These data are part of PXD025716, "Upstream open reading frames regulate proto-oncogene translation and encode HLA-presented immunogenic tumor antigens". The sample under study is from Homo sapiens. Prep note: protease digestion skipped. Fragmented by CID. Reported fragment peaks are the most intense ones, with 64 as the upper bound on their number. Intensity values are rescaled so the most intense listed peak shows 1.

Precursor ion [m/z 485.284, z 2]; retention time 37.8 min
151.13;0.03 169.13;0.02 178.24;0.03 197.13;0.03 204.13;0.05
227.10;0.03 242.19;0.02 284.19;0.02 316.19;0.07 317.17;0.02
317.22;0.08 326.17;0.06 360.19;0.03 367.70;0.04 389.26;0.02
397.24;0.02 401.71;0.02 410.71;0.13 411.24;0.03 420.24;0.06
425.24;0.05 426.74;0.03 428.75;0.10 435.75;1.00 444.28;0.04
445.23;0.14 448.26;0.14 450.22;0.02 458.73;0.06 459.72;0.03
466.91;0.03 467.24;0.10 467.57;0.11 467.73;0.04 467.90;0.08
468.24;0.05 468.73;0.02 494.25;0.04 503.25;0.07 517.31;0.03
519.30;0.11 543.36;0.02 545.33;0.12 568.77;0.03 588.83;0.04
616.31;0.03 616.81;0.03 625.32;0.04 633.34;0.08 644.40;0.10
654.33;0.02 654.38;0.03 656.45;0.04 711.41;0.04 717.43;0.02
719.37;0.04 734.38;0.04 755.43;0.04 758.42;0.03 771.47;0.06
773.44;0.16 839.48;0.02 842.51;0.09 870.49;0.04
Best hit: VPEVTKPSL
Conf.: 0.99
Modified residues: none; Elemental formula: C44H76N10O14; Calculated mass: 968.5542 Da; Share of listed intensity explained: 43%; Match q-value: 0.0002; Organism: Homo sapiens
Annotated peaks: a2 169.13; b2 197.13; int PE 227.10; y3 316.19; b3 326.17; a4 397.24; b4 425.24; y8-H2O(2+) 426.74; y8(2+) 435.75; y4 444.28; y5 545.33; y6 644.40; b6 654.38; y7-H2O 755.43; y7 773.44; y8 870.49